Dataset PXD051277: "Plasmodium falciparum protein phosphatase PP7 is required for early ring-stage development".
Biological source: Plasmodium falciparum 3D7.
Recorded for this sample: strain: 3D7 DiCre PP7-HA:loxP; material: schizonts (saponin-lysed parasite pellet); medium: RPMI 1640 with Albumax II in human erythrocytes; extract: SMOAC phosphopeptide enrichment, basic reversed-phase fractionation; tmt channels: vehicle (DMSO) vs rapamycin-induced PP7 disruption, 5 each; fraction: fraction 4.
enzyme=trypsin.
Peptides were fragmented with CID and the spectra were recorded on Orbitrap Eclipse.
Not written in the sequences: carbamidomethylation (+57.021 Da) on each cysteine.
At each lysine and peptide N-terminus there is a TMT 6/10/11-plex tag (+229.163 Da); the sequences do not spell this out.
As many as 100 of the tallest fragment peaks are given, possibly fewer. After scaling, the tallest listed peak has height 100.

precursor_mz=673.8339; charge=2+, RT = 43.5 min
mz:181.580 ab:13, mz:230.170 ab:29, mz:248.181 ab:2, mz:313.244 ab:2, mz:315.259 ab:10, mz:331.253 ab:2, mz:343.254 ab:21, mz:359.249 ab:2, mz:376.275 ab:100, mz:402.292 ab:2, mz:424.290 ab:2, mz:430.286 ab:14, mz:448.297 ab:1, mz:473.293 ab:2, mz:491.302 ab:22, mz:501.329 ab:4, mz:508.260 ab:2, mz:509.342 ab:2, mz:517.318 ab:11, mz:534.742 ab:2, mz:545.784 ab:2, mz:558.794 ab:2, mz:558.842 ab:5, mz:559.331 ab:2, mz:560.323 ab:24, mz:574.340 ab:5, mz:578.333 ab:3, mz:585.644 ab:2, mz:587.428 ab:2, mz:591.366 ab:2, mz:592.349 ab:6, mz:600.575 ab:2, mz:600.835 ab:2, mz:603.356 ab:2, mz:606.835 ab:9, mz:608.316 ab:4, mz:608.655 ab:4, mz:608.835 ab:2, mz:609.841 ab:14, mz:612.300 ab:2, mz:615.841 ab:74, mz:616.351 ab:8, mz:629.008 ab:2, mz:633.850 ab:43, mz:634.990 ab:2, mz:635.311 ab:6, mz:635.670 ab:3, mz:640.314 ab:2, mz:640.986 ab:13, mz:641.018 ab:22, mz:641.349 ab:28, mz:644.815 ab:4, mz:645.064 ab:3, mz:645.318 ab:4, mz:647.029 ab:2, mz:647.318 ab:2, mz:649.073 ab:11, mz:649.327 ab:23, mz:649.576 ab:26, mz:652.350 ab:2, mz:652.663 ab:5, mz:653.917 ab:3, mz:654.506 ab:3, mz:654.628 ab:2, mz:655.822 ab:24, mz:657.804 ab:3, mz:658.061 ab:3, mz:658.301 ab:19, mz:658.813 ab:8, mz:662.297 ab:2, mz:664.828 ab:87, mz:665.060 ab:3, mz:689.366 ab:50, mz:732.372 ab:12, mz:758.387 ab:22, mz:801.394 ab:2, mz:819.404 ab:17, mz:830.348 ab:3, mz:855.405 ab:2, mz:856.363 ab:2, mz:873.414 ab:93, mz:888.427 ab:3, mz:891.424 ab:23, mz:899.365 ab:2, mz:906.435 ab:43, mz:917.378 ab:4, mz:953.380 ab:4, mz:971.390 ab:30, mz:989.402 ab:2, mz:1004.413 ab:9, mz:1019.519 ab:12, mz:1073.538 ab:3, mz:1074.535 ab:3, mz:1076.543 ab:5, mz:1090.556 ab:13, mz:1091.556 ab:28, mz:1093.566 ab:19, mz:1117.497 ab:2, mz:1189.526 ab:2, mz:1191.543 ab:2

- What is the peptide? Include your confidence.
  LSSGDS[Phospho]DK
Estimated confidence: 99%
Other possibilities: none in contention

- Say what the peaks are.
  376.275: y1
873.414: b7-H3PO4
664.828: precursor-H2O^2+
689.366: b5
906.435: y7-H3PO4
971.390: b7
230.170: whole tag
560.323: y3-H3PO4
491.302: y2
758.387: b6-H3PO4
343.254: b1
658.301: y3
819.404: y6-H3PO4
430.286: b2
732.372: y5-H3PO4
517.318: b3
315.259: a1
1004.413: y7
574.340: b4
953.380: b7-H2O
917.378: y6
830.348: y5
473.293: y2-H2O
402.292: a2
899.365: y6-H2O
856.363: b6
359.249: y1-NH3

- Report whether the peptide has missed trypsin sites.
  No site was missed.

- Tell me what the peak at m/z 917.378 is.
  At m/z 917.378: y6, corresponding to the last 6 residues (SGDSDK), charge 1+.